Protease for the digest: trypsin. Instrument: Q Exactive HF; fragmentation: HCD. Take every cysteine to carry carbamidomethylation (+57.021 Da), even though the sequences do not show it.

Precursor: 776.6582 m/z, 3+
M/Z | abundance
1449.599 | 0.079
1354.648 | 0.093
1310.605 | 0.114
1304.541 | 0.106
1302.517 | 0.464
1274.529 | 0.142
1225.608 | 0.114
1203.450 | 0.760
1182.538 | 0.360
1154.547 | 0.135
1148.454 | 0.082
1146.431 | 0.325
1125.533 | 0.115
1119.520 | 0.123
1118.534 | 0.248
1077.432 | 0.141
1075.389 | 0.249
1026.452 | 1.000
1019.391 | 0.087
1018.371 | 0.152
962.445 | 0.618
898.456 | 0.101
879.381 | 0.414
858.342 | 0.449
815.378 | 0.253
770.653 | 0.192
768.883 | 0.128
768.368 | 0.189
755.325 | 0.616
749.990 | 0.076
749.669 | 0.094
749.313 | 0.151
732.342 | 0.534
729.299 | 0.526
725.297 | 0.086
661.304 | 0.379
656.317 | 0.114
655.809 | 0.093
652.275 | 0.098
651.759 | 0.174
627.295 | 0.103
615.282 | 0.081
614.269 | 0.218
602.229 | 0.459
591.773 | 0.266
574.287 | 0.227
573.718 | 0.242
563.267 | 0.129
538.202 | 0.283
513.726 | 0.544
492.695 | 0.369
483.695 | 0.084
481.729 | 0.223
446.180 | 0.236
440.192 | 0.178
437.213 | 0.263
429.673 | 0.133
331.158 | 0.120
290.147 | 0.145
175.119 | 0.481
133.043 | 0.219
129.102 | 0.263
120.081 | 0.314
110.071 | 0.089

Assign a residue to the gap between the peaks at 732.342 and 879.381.
The distance between the peaks is 147.039, which fits the residue mass of methionine (M) with oxidation, 147.035.

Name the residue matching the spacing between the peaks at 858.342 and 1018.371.
The difference is 160.029, which corresponds to cysteine (C) with carbamidomethylation, residue mass 160.031.

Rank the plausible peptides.
RECPADECGAGVFM[Oxidation]ASHFDR [confident]

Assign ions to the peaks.
- 175.119: y1
- 290.147: y2
- 437.213: y3
- 661.304: y5
- 331.158: y5 2+
- 732.342: y6
- 879.381: y7
- 440.192: y7 2+
- 1026.452: y8
- 513.726: y8 2+
- 563.267: y9 2+
- 1182.538: y10
- 591.773: y10 2+
- 627.295: y11 2+
- 1310.605: y12
- 655.809: y12 2+
- 446.180: b3
- 614.269: b5
- 729.299: b6
- 858.342: b7
- 429.673: b7 2+
- 1018.371: b8
- 1075.389: b9
- 538.202: b9 2+
- 1146.431: b10
- 573.718: b10 2+
- 1203.450: b11
- 602.229: b11 2+
- 1302.517: b12
- 651.759: b12 2+
- 1449.599: b13
- 725.297: b13 2+
- 1077.432: b19 2+
- 815.378: y7-CH4SO
- 962.445: y8-CH4SO
- 481.729: y8-CH4SO 2+
- 1118.534: y10-CH4SO
- 1274.529: a12
- 755.325: precursor-CH4SO 3+
- 770.653: precursor-H2O 3+
- 110.071: imm. H
- 120.081: imm. F
- 133.043: imm. C(cam)

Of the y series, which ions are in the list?
y1, y2, y3, y5, y6, y7, y8, y9, y10, y11 and y12.

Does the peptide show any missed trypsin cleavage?
Yes, 1; the enzyme did not cut after R1.

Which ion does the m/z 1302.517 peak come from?
m/z 1302.517 is identified as b12, representing the first 12 residues (RECPADECGAGV), charge 1+.

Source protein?
Ubiquitin-ribosomal protein eS31 fusion protein (F2P81_020624, A0A6A4S0H8), residues 143 to 162 (other genes whose proteins hold it: 1).